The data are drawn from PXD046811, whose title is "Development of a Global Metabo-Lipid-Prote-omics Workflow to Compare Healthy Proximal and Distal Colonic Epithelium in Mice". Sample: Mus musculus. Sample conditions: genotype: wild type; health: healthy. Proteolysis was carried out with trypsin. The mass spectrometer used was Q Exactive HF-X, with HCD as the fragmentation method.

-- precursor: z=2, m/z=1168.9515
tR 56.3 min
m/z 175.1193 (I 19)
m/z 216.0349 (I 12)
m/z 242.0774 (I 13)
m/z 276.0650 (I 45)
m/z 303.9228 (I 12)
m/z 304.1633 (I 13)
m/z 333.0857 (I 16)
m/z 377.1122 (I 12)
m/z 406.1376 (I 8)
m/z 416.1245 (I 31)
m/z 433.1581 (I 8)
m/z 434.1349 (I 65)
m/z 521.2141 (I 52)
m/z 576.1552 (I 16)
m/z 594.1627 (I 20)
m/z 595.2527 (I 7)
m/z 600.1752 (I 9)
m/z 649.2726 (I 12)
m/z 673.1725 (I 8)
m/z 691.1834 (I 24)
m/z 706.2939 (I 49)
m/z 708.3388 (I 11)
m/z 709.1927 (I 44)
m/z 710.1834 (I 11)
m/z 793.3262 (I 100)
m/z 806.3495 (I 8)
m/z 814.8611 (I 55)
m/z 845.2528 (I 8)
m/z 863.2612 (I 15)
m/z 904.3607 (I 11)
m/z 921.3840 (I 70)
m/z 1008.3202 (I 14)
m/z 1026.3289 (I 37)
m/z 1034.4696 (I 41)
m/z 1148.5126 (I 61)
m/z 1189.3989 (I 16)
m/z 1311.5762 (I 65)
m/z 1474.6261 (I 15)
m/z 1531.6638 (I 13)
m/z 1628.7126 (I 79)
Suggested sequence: DC(+57.02)GTC(+57.02)DPGYYNLQSGQGC(+57.02)ER (0.99)
PTMs: carbamidomethylation on C2, carbamidomethylation on C5 and carbamidomethylation on C18; Monoisotopic mass: 2335.8892 Da; Precursor mass error: -0.3 ppm; Intensity explained: 94%; Bonds covered: 17 of 19; Protein match: Laminin subunit gamma-1 (Lamc1, P02468); Location: 913-932; Species: Mus musculus; Precursor neutral mass: 2335.888 Da
Identified fragments: 175.1193 = y1 | 276.0650 = b2 | 304.1633 = y2 | 333.0857 = b3 | 377.1122 = internal TC(+57.02)D | 406.1376 = a4 | 416.1245 = b4-H2O | 434.1349 = b4 | 521.2141 = y4 | 576.1552 = b5-H2O | 594.1627 = b5 | 595.2527 = internal PGYYN | 649.2726 = y5 | 691.1834 = b6-H2O | 706.2939 = y6 | 708.3388 = internal PGYYNL | 709.1927 = b6 | 793.3262 = y7 | 806.3495 = y14-NH3++ | 814.8611 = y14++ | 845.2528 = b8-H2O | 863.2612 = b8 | 904.3607 = y8-NH3 | 921.3840 = y8 | 1008.3202 = b9-H2O | 1026.3289 = b9 | 1034.4696 = y9 | 1148.5126 = y10 | 1189.3989 = b10 | 1311.5762 = y11 | 1474.6261 = y12 | 1531.6638 = y13 | 1628.7126 = y14